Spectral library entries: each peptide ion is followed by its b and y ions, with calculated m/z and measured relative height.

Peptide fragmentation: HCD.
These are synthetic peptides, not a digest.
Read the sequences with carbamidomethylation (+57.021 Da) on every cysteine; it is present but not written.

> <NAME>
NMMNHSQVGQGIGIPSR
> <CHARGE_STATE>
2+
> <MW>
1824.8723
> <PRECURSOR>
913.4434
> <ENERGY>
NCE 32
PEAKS
{175.119, 19.5} (y1),
{246.091, 31.1} (b2),
{359.204, 100.0} (y3),
{377.131, 16.5} (b3),
{529.309, 32.6} (y5),
{628.233, 19.2} (b5),
{668.360, 19.2} (y13++),
{699.415, 13.8} (y7),
{715.265, 13.4} (b6),
{725.381, 11.6} (y14++),
{843.324, 8.7} (b7),
{856.422, 7.6} (y16++),
{884.495, 65.3} (y9),
{942.392, 16.0} (b8),
{983.563, 33.2} (y10),
{1111.622, 19.7} (y11),
{1127.472, 6.8} (b10),
{1198.654, 59.5} (y12),
{1335.713, 13.9} (y13),
{1449.756, 11.9} (y14)
$$$$

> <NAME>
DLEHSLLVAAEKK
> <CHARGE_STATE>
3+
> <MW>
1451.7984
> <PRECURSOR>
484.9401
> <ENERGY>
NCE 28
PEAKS
{138.108, 0.6} (y2++),
{147.113, 4.6} (y1),
{229.118, 9.1} (b2),
{238.147, 4.2} (y4++),
{273.666, 25.2} (y5++),
{275.208, 15.5} (y2),
{291.630, 0.4} (b5++),
{323.200, 24.9} (y6++),
{348.172, 4.6} (b6++),
{358.161, 1.4} (b3),
{379.742, 6.3} (y7++),
{404.250, 7.7} (y3),
{404.714, 11.5} (b7++),
{436.284, 0.4} (y8++),
{454.248, 7.8} (b8++),
{475.287, 38.9} (y4),
{479.800, 3.8} (y9++),
{489.766, 5.1} (b9++),
{495.220, 3.1} (b4),
{525.285, 1.2} (b10++),
{546.325, 100.0} (y5),
{548.330, 18.8} (y10++),
{582.252, 6.8} (b5),
{589.806, 0.5} (b11++),
{612.851, 30.6} (y11++),
{645.393, 36.9} (y6),
{669.393, 0.8} (y12++),
{695.336, 39.5} (b6),
{758.477, 5.2} (y7),
{808.420, 65.5} (b7),
{871.561, 0.8} (y8),
{907.488, 12.0} (b8),
{958.593, 1.7} (y9),
{978.525, 2.4} (b9),
{1049.563, 0.6} (b10),
{1178.605, 0.8} (b11)
$$$$

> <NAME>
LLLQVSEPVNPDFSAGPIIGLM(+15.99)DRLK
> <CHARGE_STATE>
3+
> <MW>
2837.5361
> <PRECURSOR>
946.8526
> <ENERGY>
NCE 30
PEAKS
{147.113, 15.2} (y1),
{227.175, 87.7} (b2),
{340.259, 16.6} (b3),
{416.298, 11.5} (y3),
{468.318, 24.0} (b4),
{567.386, 15.5} (b5),
{586.347, 7.8} (y10++),
{848.466, 19.8} (y7),
{873.466, 39.5} (y16++),
{930.488, 21.8} (y17++),
{1028.548, 100.0} (y19++),
{1093.070, 12.4} (y20++),
{1136.586, 74.9} (y21++),
{1186.120, 39.0} (y22++),
{1250.149, 16.2} (y23++)
$$$$

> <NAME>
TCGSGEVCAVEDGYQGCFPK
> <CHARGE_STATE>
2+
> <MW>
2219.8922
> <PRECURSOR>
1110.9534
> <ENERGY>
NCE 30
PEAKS
{147.113, 6.6} (y1),
{244.166, 77.1} (y2),
{262.086, 45.4} (b2),
{319.107, 12.0} (b3),
{391.234, 27.6} (y3),
{406.139, 11.2} (b4),
{551.265, 29.7} (y4),
{592.203, 47.2} (b6),
{608.286, 69.9} (y5),
{691.272, 28.3} (b7),
{736.345, 37.2} (y6),
{899.408, 14.6} (y7),
{956.429, 97.6} (y8),
{1071.456, 63.6} (y9),
{1200.499, 100.0} (y10),
{1299.567, 66.0} (y11),
{1370.604, 52.3} (y12),
{1530.635, 67.8} (y13),
{1629.704, 13.0} (y14)
$$$$

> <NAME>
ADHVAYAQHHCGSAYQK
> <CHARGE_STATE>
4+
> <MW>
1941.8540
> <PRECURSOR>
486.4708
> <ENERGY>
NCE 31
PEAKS
{147.113, 46.9} (y1),
{187.071, 11.6} (b2),
{219.621, 2.8} (y3++),
{255.140, 4.7} (y4++),
{275.171, 19.8} (y2),
{298.656, 2.2} (y5++),
{324.130, 67.9} (b3),
{329.153, 6.5} (b6++),
{363.163, 8.0} (y9+++),
{364.672, 4.7} (b7++),
{377.509, 5.7} (b10+++),
{407.182, 19.8} (y7++),
{423.199, 56.6} (b4),
{429.528, 13.3} (y11+++),
{430.853, 9.5} (b11+++),
{438.235, 43.1} (y3),
{449.860, 19.8} (b12+++),
{475.711, 28.2} (y8++),
{478.870, 25.8} (b13+++),
{483.882, 12.2} (y12+++),
{494.236, 100.0} (b5),
{502.549, 7.4} (b14+++),
{507.561, 10.7} (y13+++),
{509.272, 38.4} (y4),
{540.584, 8.6} (y14+++),
{544.241, 68.0} (y9++),
{565.760, 12.2} (b10++),
{586.271, 36.0} (y15+++),
{596.304, 27.0} (y5),
{608.270, 15.7} (y10++),
{624.613, 16.4} (y16+++),
{643.788, 60.8} (y11++),
{645.775, 4.3} (b11++),
{653.325, 27.1} (y6),
{657.299, 47.4} (b6),
{674.286, 11.7} (b12++),
{717.802, 25.6} (b13++),
{725.320, 32.4} (y12++),
{728.336, 21.8} (b7),
{753.321, 34.7} (b14++),
{760.839, 22.6} (y13++),
{810.373, 9.0} (y14++),
{813.356, 20.4} (y7),
{834.852, 9.0} (b15++),
{856.395, 5.1} (b8),
{950.415, 14.1} (y8),
{993.454, 7.7} (b9)
$$$$

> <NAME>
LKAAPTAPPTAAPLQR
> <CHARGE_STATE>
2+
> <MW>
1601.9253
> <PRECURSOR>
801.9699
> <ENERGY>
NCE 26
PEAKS
{175.119, 1.5} (y1),
{242.186, 10.2} (b2),
{313.223, 2.1} (b3),
{384.261, 24.6} (b4),
{475.775, 10.4} (y9++),
{513.314, 6.0} (y4),
{582.361, 2.7} (b6),
{610.343, 21.6} (y12++),
{645.862, 8.8} (y13++),
{653.398, 41.8} (b7),
{745.428, 8.2} (y15++),
{853.489, 6.0} (y8),
{950.542, 100.0} (y9),
{1021.579, 7.2} (y10),
{1090.625, 6.5} (b12),
{1122.627, 2.4} (y11),
{1219.679, 97.3} (y12),
{1290.716, 7.0} (y13),
{1361.754, 13.5} (y14)
$$$$